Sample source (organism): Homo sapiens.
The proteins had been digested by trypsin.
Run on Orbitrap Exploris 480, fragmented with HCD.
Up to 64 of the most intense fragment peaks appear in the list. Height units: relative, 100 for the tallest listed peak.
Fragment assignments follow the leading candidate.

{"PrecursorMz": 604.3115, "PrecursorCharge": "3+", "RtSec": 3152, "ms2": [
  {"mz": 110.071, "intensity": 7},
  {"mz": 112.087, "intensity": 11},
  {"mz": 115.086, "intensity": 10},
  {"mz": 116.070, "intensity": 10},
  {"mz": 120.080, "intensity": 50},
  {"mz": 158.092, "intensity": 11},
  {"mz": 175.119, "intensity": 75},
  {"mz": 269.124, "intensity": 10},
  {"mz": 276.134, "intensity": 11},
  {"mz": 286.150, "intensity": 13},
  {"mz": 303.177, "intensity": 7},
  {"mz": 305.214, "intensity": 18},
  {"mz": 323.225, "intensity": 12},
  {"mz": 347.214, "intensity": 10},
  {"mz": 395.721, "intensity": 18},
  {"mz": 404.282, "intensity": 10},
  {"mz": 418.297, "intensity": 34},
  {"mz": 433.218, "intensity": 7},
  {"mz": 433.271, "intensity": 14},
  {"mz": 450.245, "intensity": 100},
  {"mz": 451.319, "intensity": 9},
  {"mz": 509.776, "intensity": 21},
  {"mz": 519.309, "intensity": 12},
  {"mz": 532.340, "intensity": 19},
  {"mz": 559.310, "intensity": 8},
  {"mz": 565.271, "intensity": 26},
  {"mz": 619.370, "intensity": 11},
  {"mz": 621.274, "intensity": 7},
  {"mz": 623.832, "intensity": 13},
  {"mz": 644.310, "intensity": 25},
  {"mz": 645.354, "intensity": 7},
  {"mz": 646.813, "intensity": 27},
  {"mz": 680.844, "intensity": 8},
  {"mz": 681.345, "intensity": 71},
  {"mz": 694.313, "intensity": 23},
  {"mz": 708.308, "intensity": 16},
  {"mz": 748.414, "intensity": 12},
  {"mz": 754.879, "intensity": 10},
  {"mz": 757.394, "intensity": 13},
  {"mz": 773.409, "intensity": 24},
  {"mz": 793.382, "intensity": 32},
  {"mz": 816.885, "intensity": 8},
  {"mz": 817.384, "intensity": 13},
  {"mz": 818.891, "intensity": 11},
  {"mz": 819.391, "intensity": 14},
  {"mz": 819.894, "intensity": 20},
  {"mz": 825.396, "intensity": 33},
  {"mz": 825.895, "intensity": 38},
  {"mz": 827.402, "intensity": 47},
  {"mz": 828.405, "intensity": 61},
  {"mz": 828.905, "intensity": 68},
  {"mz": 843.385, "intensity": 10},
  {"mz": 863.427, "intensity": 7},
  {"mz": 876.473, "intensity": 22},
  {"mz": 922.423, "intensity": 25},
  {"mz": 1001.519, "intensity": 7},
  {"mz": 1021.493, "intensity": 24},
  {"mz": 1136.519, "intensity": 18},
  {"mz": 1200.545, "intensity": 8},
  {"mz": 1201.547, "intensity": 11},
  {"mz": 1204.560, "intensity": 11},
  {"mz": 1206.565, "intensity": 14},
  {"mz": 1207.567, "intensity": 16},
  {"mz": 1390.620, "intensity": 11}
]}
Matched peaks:
y1+ +R 175.119
y2+ +Q 303.177
y3+ +F 450.245
y4+ +D 565.271
y5+ +E 694.313
y6+ +V 793.382
y7+ +E 922.423
y8+ +V 1021.493
y9+ +D 1136.519
y10++ +R 646.813
b1+ +(tmtpro)-V 404.282
b2+ +D 519.309
b4++ +RD 395.721
b6++ +VE 509.776
b7++ +V 559.310
b8++ +E 623.832
b9++ +D 681.345
b10++ +F 754.879
y1-NH3+ 158.092
y2-NH3+ 286.150
y3-NH3+ 433.218
y11-NH3+ 1390.620
b4-NH3+ 773.409
b6-NH3+ 1001.519
FQ internal 276.134
R-NH3 immonium 112.087
F immonium 120.080
whole tag 305.214
Suggested sequence: (tmtpro)-VDRDVEVEDFQR
Confidence in the match: 0.99
PTMs: a TMTpro tag on the N-terminus | Error: -3.0 ppm | Intensity explained: 51% | Cleavages seen: 11 of 11 | Taxon: Homo sapiens | Order taken from the database: none